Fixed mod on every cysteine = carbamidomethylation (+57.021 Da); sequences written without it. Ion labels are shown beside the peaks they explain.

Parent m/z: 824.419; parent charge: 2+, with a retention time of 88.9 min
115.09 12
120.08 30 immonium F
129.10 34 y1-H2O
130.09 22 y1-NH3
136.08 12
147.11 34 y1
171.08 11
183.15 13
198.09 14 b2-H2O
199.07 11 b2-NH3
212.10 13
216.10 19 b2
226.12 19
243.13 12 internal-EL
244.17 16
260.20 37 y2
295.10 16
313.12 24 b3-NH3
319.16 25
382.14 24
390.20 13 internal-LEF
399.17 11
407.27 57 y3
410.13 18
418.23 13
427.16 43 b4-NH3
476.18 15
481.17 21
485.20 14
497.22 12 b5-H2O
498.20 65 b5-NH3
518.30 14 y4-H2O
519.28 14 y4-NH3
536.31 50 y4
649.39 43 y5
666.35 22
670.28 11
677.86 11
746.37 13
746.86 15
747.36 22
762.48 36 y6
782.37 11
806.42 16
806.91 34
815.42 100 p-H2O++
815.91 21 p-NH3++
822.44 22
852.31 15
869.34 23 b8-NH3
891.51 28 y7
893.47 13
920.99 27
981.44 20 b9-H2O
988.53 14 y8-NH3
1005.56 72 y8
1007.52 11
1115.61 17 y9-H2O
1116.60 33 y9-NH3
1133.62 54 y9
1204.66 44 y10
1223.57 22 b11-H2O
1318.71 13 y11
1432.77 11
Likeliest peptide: QSNNAQNELLEFLK
Certainty: very high
Chemical formula: C71H114N20O25 | Theoretical neutral mass: 1646.8264 Da | Intensity explained: 67% | Backbone bonds with an ion: 12 of 13 | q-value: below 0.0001 | Source protein: Uncharacterized protein (KIW84_050327, A0A9D5ABX6)
Likely co-fragmented peptide: DGGTYIDAIAPGGSADNAGVFTVGDK/3 at m/z 823.39, with 319.16 = y3 | 418.23 = y4 | 666.35 = y6 | 822.44 = y8 | 893.47 = y9 | 1007.52 = y10

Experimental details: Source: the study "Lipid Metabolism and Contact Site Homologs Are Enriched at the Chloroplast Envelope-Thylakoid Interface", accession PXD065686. The sample under study is from Lathyrus oleraceus. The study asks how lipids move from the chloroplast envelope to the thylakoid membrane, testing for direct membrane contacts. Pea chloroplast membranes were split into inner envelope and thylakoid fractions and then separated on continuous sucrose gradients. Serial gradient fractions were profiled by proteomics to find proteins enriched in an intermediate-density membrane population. Experimental condition: material: chloroplast membrane fraction; extract: sucrose gradient membrane fraction, in-gel tryptic digest. For digestion, trypsin was used. Acquisition was done on Orbitrap Eclipse.